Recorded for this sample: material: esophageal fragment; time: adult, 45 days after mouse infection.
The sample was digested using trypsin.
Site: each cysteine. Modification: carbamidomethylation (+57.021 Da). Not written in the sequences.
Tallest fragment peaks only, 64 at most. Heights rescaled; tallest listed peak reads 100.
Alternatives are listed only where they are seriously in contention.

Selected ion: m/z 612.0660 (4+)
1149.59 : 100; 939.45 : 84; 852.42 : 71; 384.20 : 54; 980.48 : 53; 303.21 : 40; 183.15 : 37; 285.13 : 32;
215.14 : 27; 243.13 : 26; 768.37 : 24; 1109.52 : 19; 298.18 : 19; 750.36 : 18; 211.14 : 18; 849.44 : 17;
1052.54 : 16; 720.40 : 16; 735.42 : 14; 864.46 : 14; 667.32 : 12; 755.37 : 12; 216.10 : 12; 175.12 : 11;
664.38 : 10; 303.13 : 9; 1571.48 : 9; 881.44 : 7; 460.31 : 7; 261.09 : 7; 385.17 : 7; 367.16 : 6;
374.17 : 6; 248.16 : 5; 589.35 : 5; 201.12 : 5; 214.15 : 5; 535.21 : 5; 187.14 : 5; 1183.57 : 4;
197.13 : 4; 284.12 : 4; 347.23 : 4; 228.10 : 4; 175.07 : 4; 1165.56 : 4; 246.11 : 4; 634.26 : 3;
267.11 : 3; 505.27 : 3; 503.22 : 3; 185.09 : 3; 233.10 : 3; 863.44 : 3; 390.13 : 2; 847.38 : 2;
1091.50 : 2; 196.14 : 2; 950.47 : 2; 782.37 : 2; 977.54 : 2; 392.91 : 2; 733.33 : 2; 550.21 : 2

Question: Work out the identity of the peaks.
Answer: y1 at 175.12, y2 at 303.21, y4 at 505.27, y6 at 755.37, y7 at 852.42, y8 at 939.45, y9 at 1052.54, y10 at 1149.59, b2 at 285.13, b3 at 384.20, b6 at 667.32, b7 at 768.37, b8 at 881.44, b11 at 1183.57, b7-H2O at 750.36, b8-H2O at 863.44, b9-H2O at 950.47, b11-H2O at 1165.56, internal SS at 175.07, internal IP-CO at 183.15, internal SP at 185.09, internal TI-CO at 187.14, internal VP at 197.13, internal IS at 201.12, internal IP at 211.14, internal TI at 215.14, internal SQ at 216.10, internal PGE at 284.12, internal PIS at 298.18, internal SSQ at 303.13, internal PGET at 385.17, internal PSYSD at 550.21

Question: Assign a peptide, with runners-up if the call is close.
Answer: FHVPGETISSQIPISPSYSDKR (confidence 0.99)

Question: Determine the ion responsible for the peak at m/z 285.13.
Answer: mz=285.13; ion=b2; description=the first 2 residues (FH), charge 1+